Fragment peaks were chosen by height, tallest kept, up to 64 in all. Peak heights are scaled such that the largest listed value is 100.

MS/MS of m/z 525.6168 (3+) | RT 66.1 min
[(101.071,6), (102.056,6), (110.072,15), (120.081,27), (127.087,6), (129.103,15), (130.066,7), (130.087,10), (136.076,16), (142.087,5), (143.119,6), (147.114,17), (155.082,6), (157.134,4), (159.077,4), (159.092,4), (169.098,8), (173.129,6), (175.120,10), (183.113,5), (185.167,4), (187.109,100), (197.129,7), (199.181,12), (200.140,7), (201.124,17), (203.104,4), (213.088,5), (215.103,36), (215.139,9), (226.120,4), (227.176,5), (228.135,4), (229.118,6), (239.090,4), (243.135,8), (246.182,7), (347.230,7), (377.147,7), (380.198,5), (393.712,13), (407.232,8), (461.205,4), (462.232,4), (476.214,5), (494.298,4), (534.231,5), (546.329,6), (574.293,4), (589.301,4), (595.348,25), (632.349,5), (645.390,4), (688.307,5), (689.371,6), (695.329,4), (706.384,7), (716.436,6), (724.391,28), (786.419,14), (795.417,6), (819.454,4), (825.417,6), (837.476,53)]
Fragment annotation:
- 147.114: y1 +K
- 407.232: y3 +PY
- 632.349: y5 +PQ
- 689.371: y6 +G
- 786.419: y7 +P
- 393.712: y7²⁺
- 228.135: b2 +IN
- 589.301: b5 +DFV
- 129.103: y1-H2O
- 130.087: y1-NH3
- 200.140: a2
- 101.071: Q immonium
- 120.081: F immonium
- 136.076: Y immonium
Sequence: INDFVLSPGPQPYK (prob. 99%)
Modifications: none
Chemical formula: C74H111N17O21
Calculated monoisotopic mass: 1573.8140 Da
Matched intensity: 23%
Bond coverage: 7 of 13
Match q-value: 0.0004
From protein: Eukaryotic translation initiation factor 2A (EIF2A, Q9BY44)
Measured neutral mass: 1573.829 Da
Likely also present: DVLETFTVK, 2+, precursor 526.29. Ions: b2 215.103, y2 246.182, y3 347.230, y4 494.298, y5 595.348, y6 724.391, y7 837.476

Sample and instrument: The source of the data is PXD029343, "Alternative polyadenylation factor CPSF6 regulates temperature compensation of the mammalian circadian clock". Biological source: Homo sapiens. Sample conditions: strain: U-2 OS; material: cells. Proteins were proteolysed with trypsin. Peptides were fragmented with HCD and the spectra were recorded on Q Exactive HF.